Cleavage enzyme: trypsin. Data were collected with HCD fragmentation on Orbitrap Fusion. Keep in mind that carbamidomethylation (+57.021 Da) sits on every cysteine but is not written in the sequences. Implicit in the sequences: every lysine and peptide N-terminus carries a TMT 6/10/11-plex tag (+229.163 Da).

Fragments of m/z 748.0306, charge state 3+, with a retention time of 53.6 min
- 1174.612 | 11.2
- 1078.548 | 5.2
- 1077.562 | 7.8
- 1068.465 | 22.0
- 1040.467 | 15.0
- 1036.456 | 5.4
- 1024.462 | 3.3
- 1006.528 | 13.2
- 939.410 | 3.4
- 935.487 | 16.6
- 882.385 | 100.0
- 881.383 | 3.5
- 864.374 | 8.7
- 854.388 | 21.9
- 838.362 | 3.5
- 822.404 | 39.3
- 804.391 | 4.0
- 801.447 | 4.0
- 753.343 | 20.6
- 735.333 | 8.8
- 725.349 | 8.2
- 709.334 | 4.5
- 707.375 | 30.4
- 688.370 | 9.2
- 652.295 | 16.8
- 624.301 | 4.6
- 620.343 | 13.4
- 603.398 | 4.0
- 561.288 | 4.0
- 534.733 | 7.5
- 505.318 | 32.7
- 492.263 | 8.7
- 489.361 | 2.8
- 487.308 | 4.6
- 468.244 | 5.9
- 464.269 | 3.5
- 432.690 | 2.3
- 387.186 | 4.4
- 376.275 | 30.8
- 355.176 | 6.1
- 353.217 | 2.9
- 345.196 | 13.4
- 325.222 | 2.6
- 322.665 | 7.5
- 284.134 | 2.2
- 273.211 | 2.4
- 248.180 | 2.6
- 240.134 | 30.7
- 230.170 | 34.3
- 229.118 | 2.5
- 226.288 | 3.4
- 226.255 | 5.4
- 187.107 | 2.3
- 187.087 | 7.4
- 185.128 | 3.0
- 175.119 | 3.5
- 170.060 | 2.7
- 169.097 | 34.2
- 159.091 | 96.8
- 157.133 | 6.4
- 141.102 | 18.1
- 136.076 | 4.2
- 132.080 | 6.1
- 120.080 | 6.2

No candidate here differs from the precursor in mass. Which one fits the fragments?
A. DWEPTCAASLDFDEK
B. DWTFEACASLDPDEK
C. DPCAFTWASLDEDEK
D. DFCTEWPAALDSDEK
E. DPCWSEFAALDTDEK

Best fit: D
Totals of matched b and y ions: 4 for A, 4 for B, 4 for C, 16 for D and 4 for E.

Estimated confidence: secure, 99%
Interpreted peaks:
F immonium: 120.080
int(PA-CO): 141.102
int(AL-CO): 157.133
W immonium: 159.091
int(PA): 169.097
int(AL): 185.128
int(LD): 229.118
whole tag: 230.170
int(PAA): 240.134
b1: 345.196
int(PAAL): 353.217
int(WPA): 355.176
y1: 376.275
int(ALDS): 387.186
a2: 464.269
y6^2+: 468.244
y2-H2O: 487.308
b2: 492.263
y2: 505.318
y3: 620.343
a3: 624.301
b3: 652.295
y4: 707.375
a4: 725.349
b4-H2O: 735.333
b4: 753.343
y5-H2O: 804.391
y5: 822.404
a5: 854.388
b5-H2O: 864.374
b5: 882.385
y6: 935.487
y7: 1006.528
a6: 1040.467
b6: 1068.465
y8: 1077.562
y9: 1174.612